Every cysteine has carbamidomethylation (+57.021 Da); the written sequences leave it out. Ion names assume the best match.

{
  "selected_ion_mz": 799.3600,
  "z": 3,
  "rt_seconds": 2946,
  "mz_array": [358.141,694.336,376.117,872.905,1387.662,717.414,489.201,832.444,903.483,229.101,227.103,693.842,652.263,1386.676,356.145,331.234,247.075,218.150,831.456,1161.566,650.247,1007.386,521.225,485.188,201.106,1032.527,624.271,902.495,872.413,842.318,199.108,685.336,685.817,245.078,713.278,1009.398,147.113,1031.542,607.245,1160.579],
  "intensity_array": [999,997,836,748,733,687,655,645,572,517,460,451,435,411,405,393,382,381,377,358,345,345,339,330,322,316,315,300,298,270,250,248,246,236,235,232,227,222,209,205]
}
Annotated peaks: y1 at 147.113, y2 at 218.150, b2 at 247.075, y3 at 331.234, internal EPE at 356.145, internal PME at 358.141, b3 at 376.117, internal EPEE at 485.188, b4 at 489.201, internal DELY at 521.225, a5 at 624.271, b5 at 652.263, y13 2+ at 693.842, internal PMEPEE at 713.278, y7 at 717.414, y8 at 831.456, y16 2+ at 872.413, y9 at 902.495, b8 at 1009.398, y10 at 1031.542, y11 at 1160.579, y13 at 1386.676
Candidate sequences:
1. MDELYPMEPEEEANGSEILAK selected as M+1, 0.70
2. MDELYPMEPEEEAN(+0.98)GSEILAK, 0.15
Protein match: Proenkephalin-A (PENK, P01210) | Protein positions: 114-134

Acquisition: Species: Homo sapiens. The protease here was trypsin. Fragmentation technique: HCD.